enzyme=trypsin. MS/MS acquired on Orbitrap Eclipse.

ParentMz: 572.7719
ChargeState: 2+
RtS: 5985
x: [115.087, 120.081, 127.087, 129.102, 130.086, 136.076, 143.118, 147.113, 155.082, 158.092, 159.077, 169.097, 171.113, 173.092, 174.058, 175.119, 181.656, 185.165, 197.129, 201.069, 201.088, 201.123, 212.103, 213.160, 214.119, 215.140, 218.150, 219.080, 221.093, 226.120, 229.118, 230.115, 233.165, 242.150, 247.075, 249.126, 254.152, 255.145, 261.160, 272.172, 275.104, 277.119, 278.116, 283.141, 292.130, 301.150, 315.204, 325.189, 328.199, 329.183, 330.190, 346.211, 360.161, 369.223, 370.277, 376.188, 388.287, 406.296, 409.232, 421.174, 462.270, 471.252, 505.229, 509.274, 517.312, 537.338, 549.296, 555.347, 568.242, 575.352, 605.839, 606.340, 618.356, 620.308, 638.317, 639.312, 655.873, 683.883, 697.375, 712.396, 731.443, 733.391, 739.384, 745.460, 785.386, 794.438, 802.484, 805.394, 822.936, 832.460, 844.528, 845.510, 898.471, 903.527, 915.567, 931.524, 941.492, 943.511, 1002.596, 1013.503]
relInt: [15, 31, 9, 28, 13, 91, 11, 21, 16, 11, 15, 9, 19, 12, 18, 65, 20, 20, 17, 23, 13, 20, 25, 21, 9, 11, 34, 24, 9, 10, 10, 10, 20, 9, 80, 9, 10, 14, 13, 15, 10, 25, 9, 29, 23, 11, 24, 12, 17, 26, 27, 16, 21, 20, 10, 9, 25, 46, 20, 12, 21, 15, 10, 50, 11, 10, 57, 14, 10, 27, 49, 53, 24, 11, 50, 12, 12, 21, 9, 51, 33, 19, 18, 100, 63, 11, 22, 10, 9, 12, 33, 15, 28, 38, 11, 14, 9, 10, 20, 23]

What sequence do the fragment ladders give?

A neutral mass of 1143.529 Da follows from the precursor at m/z 572.7719 with charge 2+.

Series: y; read from: C-terminus; start: water plus a proton (19.018):
y1 147.113: +128.095 = K
y2 218.150: +71.037 = A
y3 346.211: +128.061 = Q
y4 509.274: +163.063 = Y
y5 638.317: +129.043 = E
y6 785.386: +147.069 = F
y7 898.471: +113.085 = L/I
y8 1013.503: +115.032 = D
The whole peptide (MH+) lies 131.03 above the last y ion, matching M

From the N-terminus, the b series, with one proton (1.007) as its origin:
b2 247.075: +246.068 = possibly D + M (order not shown)
b3 360.161: +113.086 = L/I

The peptide MDLFEYQAK is the match, with a theoretical mass of 1143.527 Da. The masses do not tell L from I, so that choice is not read from the ladders.

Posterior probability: 99%
Fragment ions: 120.08 [Imm-F], 129.10 [y1-H2O], 130.09 [y1-NH3], 136.08 [Imm-Y], 147.11 [y1], 201.12 [y2-NH3], 218.15 [y2], 219.08 [a2], 247.08 [b2], 328.20 [y3-H2O], 329.18 [y3-NH3], 346.21 [y3], 360.16 [b3], 376.19 [internal DLF], 421.17 [internal EYQ], 505.23 [internal DLFE], 509.27 [y4], 568.24 [internal FEYQ], 620.31 [y5-H2O], 638.32 [y5], 785.39 [y6], 898.47 [y7], 1013.50 [y8]
Likely interfering peptide: AASAVGLLSVTR, 2+, precursor 572.84. Ions: 175.12 [y1], 230.12 [b3], 301.15 [b4], 462.27 [y4], 575.35 [y5], 745.46 [y7], 844.53 [y8], 915.57 [y9], 1002.60 [y10]